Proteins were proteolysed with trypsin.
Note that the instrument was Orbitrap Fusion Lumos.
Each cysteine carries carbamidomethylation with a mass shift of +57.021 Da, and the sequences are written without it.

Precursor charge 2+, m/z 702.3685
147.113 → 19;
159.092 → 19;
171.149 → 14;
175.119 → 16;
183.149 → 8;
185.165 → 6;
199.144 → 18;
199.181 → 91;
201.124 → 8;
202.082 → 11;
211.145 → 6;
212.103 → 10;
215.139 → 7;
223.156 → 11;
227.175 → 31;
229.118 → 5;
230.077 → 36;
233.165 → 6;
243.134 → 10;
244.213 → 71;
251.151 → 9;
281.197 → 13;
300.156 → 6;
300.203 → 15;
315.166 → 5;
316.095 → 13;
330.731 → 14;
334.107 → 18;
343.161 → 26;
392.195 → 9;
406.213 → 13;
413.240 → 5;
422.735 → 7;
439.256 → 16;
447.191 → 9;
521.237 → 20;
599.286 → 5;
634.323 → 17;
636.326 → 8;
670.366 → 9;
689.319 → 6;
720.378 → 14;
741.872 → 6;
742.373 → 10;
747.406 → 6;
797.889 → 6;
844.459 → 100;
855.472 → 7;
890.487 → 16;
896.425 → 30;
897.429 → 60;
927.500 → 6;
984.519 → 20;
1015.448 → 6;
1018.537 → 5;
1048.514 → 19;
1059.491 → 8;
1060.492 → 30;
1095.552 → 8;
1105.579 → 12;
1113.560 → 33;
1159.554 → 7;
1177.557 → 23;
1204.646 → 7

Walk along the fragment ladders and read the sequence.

Precursor m/z 702.3685, charge 2+, neutral mass 1402.722 Da.

We read the y series from the C-terminus, starting from water plus a proton (19.018):
y1 147.113: +128.095 = K
y3 406.213: +259.100 = maybe C(+57.02) + V, or M + Q; order not shown
y4 521.237: +115.024 = D
y5 634.323: +113.086 = L/I
y6 747.406: +113.083 = L/I
y7 844.459: +97.053 = P
y9 1048.514: +204.055 = maybe G + M(+15.99); order not shown
y10 1177.557: +129.043 = E
Mass difference, last y ion to MH+: 226.17 = tentatively L/I + L/I

Reading from the N-terminal end, the b series starts at a proton (1.007):
b2 227.175: +226.168 = tentatively L/I + L/I
b ion 413.240: +186.065 = maybe W, or A + D, or E + G; order not shown

From b 413.240, y 1048.514 and the neutral mass: 57.02 = G
From b 413.240, y 844.459 and the neutral mass: 147.04 = M(+15.99)

These steps get as far as {226.168}EGM[Oxidation]PLLD{259.100}K, leaving the gaps open. Read L as L or I.

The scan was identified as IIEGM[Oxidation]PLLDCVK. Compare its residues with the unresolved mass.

II accounts for the 226.168 gap (calc. 226.168).
C[Carbamidomethyl]V accounts for the 259.100 gap (calc. 259.099).
Whole peptide: calculated 1402.720 Da, measured 1402.722.

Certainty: 99%
Matched peaks: 147.11 = y1 | 406.21 = y3 | 521.24 = y4 | 634.32 = y5 | 747.41 = y6 | 844.46 = y7 | 422.74 = y7^2+ | 1048.51 = y9 | 1177.56 = y10 | 227.18 = b2 | 413.24 = b4 | 927.50 = y8-CH4SO | 984.52 = y9-CH4SO | 1113.56 = y10-CH4SO | 1159.55 = y10-H2O | 199.18 = a2 | 670.37 = precursor-CH4SO^2+ | 300.16 = int(IEG) | 316.10 = int(EGM[Oxidation]-H2O) | 334.11 = int(EGM[Oxidation]) | 439.26 = int(PLLD) | 447.19 = int(IEGM[Oxidation]) | 599.29 = int(PLLDC)